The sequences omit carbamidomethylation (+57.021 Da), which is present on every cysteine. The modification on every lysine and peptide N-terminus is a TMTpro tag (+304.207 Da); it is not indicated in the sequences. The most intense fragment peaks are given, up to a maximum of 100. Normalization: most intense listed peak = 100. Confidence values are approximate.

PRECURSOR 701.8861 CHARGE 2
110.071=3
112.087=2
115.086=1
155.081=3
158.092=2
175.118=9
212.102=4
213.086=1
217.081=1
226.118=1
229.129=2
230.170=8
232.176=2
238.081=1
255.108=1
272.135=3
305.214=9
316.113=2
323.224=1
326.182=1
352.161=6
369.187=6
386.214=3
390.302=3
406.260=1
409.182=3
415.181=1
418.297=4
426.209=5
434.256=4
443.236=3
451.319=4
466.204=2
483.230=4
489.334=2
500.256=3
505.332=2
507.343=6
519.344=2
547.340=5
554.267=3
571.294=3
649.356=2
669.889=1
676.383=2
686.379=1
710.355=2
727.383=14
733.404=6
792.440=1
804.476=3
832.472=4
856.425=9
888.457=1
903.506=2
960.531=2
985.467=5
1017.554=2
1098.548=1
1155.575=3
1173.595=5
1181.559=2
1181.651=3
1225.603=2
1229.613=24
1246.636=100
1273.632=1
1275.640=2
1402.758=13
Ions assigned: y1 +R = 175.118; y3 +PN = 386.214; y4 +G = 443.236; y5 +G = 500.256; y6 +A = 571.294; y8 +GV = 727.383; y9 +E = 856.425; y10 +E = 985.467; b1 +L = 418.297; b2 +E = 547.340; b3 +E = 676.383; b4 +G = 733.404; b5 +V = 832.472; b6 +A = 903.506; b7 +G = 960.531; b8 +G = 1017.554; y1-17 = 158.092; y2-17 = 272.135; y3-17 = 369.187; y4-17 = 426.209; y5-17 = 483.230; y6-17 = 554.267; y8-17 = 710.355; a1 = 390.302; a2 = 519.344; a5 = 804.476; p = 1402.758; internal GGP = 212.102; internal EEG = 316.113; internal EEGV = 415.181; R-17 immonium = 112.087; intact tag = 305.214
Leading candidate: LEEGVAGGPNR [0.99]
PTMs: only the fixed ones
Chemical formula: C53[13C]7H100N16[15N]2O20
Theoretical neutral mass: 1401.7537 Da
Backbone bonds with an ion: 9 of 10
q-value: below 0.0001
Measured neutral mass: 1401.758 Da

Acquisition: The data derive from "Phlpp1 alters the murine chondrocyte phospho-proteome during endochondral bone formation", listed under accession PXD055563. Species: Mus musculus. The sample: material: chondrocytes; extract: total protein (unenriched); fraction: 05. The protease used was trypsin. The instrument in this experiment was Orbitrap Fusion Lumos.